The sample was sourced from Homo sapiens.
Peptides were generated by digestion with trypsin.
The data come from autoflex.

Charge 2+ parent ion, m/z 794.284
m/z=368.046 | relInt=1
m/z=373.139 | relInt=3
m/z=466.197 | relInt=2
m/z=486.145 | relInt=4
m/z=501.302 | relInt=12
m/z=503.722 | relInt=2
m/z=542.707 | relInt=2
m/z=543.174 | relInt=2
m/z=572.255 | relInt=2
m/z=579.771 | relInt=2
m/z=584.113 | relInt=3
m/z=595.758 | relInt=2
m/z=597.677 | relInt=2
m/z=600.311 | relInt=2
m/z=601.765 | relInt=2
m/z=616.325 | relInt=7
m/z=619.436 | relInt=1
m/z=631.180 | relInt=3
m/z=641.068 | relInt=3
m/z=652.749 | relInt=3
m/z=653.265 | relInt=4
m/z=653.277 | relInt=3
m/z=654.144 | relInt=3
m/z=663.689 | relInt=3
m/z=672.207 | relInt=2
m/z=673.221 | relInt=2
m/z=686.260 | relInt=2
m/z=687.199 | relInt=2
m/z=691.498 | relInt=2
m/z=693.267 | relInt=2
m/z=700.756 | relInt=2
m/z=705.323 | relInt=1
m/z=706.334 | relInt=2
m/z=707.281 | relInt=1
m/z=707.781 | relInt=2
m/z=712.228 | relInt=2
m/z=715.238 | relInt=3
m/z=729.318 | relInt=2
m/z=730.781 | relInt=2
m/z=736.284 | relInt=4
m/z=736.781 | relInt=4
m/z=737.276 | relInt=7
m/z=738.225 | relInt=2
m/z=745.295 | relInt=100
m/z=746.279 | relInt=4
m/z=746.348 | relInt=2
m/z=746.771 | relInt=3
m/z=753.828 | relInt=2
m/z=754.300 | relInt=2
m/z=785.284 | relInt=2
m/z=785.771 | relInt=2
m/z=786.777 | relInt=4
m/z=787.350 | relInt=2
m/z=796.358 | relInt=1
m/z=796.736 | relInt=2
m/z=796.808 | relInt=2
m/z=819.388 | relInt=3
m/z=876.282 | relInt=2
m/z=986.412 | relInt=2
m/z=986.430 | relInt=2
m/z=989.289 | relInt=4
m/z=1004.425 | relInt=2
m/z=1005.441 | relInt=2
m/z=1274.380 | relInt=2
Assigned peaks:
486.145: b5-H3PO4
501.302: y4
543.174: b6-H3PO4
584.113: b5
595.758: y11++
616.325: y5
653.277: y12++
672.207: b7-H3PO4
712.228: b13-H2O++
736.781: y13++
737.276: y13++ iso1
745.295: parent-H3PO4++
785.284: parent-H2O++
785.771: parent-NH3++
986.430: y9-H2O
989.289: b10-H3PO4
Call: DS[Phospho]DGEGESDDPEKK
Probability correct: 95%
Mods: phosphorylation on S2
Theoretical neutral mass: 1586.5621 Da
Bonds covered: 6 of 13
Organism: Homo sapiens
Neutral mass: 1586.553 Da